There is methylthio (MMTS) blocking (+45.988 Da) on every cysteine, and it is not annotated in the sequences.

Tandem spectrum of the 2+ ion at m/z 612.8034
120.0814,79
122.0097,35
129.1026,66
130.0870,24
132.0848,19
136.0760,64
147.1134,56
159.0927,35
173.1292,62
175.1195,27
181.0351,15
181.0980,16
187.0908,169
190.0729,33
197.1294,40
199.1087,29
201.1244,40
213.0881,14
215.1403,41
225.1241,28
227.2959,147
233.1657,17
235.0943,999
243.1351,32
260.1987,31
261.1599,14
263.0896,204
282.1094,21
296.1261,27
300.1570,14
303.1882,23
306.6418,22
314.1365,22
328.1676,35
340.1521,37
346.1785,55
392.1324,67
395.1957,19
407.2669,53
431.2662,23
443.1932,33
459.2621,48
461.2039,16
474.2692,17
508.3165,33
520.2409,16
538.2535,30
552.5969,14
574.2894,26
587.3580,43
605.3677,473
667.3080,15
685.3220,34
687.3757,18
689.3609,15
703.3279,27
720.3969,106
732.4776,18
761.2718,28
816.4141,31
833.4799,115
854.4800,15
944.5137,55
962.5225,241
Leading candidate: CIELDPTFLK
Probability: 99%
Chemical formula: C55H89N11O16S2; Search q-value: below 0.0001; Residues whose order the peaks leave open: C1-I2
Interpreted peaks: a_2 (235.0943), y_5 (605.3677), y_8 (962.5225), b_2 (263.0896), y_7 (833.4799), y_6 (720.3969), Imm-F (120.0814), b_3 (392.1324), y_1-H2O (129.1026), y_1 (147.1134), y_8-H2O (944.5137), PTF internal (346.1785), y_3 (407.2669), PTFL internal (459.2621), y_5-H2O (587.3580), IE-CO internal (215.1403), a_1 (122.0097), PTF-H2O internal (328.1676), y_4 (508.3165), IE internal (243.1351), y_2 (260.1987), PT internal (199.1087), IE-H2O internal (225.1241), DPT-H2O internal (296.1261), y_1-NH3 (130.0870), y_5++ (303.1882), DPT internal (314.1365), FL-CO internal (233.1657), DPTF internal (461.2039), PT-H2O internal (181.0980), FL internal (261.1599), DP internal (213.0881)

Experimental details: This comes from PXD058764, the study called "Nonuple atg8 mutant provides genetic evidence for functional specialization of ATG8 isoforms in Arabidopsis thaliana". Species of origin: Arabidopsis thaliana. Experimental condition: strain: Col-0; material: seedlings, 7-day-old; extract: streptavidin pull-down of biotinylated proteins, on-bead trypsin digest. The proteins were cleaved with trypsin. Tandem mass spectra were obtained on Orbitrap Exploris 480 by means of HCD fragmentation.